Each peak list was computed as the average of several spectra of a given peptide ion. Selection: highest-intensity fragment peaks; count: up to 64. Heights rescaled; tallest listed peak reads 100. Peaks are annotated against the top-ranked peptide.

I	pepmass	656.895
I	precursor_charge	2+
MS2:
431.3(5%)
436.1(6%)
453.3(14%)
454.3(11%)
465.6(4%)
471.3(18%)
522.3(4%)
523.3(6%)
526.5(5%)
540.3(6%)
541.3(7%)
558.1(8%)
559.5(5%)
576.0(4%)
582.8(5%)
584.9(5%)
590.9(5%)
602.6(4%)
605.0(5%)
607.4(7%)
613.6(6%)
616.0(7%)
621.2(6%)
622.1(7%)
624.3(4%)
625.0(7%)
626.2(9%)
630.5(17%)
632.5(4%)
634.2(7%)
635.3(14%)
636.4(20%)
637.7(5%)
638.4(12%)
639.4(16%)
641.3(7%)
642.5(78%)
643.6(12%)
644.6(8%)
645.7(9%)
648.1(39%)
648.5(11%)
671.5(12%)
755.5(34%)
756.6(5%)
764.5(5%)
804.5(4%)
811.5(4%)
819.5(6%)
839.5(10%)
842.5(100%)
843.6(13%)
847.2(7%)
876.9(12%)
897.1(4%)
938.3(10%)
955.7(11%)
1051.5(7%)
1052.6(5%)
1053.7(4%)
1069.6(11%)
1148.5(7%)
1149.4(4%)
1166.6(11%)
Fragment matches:
ion	m/z
y6+	642.5
y7+ +L	755.5
y8+ +S	842.5
y9+ +L	955.7
y10+ +N	1069.6
y11++ +V	584.9
b5+	471.3
b7+ +SL	671.5
b9+ +PA	839.5
b12+ +TLI	1166.6
b5-H2O+	453.3
b6-H2O+	540.3
b6-NH3+	541.3
a9+	811.5
p-H2O++	648.1
y6+ isotope	643.6
y7+ isotope	756.6
y8+ isotope	843.6
Proposed peptide: GSVNLSLPATLIK
Estimated confidence: 99%
Theoretical neutral mass: 1311.7762 Da
Backbone bonds with an ion: 8 of 12
Taxon: Schizosaccharomyces pombe

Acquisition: The sample was taken from Schizosaccharomyces pombe. The peptide ions were fragmented by CID. MS2 resolution: low (0.5 m/z tolerance).